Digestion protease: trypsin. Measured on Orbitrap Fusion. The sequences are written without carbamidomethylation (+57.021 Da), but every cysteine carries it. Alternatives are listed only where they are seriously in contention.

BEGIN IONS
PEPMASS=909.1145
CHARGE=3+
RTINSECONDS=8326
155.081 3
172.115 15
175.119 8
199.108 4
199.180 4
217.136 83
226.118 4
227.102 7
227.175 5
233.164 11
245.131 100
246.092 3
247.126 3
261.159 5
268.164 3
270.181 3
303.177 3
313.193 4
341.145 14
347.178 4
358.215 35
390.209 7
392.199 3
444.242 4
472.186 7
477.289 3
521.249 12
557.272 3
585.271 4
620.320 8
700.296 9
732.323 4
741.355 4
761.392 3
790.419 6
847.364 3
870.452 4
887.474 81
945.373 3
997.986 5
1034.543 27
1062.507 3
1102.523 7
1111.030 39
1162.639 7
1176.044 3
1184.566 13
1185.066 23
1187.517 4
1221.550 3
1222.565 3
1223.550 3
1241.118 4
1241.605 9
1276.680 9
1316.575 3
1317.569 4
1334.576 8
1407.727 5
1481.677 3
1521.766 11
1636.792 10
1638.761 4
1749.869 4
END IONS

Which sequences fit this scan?
MLIFPENMLDNMNKFPGLVMSQR
Confidence in the match: confident

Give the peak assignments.
ion	m/z
internal-PG	155.081
y1	175.119
internal-PE-CO	199.108
internal-LI-CO	199.180
a2	217.136
internal-PE	227.102
internal-LI	227.175
internal-IF-CO	233.164
b2	245.131
internal-NM	246.092
internal-IF	261.159
internal-PGL	268.164
internal-GLV	270.181
y2	303.177
internal-PEN	341.145
b3	358.215
y3	390.209
y8²⁺	444.242
internal-PENM	472.186
y4	521.249
internal-PENML	585.271
y5	620.320
internal-PENMLD	700.296
y13²⁺	761.392
y7	790.419
y8-NH3	870.452
y8	887.474
y17²⁺	997.986
y9	1034.543
y18²⁺	1062.507
y19-NH3²⁺	1102.523
y19²⁺	1111.030
y10	1162.639
y20-NH3²⁺	1176.044
y20²⁺	1184.566
y20²⁺+i	1185.066
y11	1276.680
y12	1407.727
y13	1521.766
y14	1636.792
y15	1749.869